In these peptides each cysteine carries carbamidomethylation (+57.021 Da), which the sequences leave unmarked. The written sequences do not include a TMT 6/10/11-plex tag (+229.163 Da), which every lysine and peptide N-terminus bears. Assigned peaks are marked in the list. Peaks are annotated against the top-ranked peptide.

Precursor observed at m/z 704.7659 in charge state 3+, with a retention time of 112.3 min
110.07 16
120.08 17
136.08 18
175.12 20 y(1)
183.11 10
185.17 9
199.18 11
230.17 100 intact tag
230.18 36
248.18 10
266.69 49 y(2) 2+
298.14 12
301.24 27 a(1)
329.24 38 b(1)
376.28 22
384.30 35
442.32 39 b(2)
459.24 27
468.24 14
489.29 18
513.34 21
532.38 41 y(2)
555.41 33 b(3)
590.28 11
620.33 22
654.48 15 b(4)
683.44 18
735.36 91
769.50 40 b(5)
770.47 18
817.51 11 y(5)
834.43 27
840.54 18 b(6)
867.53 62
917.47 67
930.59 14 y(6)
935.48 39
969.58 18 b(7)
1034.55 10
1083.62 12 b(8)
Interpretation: VIIVDAENVLVADKR, high
Calculated mass: 2111.2720 Da; Error: +1.8 ppm; From protein: Divergent protein kinase domain 2A (DIPK2A, Q8NDZ4); Protein positions: 302-316; Precursor neutral mass: 2111.276 Da

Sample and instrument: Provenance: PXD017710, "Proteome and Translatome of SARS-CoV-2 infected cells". Sample from Homo sapiens. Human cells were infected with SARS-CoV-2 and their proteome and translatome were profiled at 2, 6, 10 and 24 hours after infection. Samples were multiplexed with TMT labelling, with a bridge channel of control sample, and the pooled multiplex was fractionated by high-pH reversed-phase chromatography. Conditions of this sample: run type: fraction series; material: cells; fraction: 5. The proteins were cleaved with trypsin. The measurements used Q Exactive HF as the mass spectrometer and HCD for fragmentation.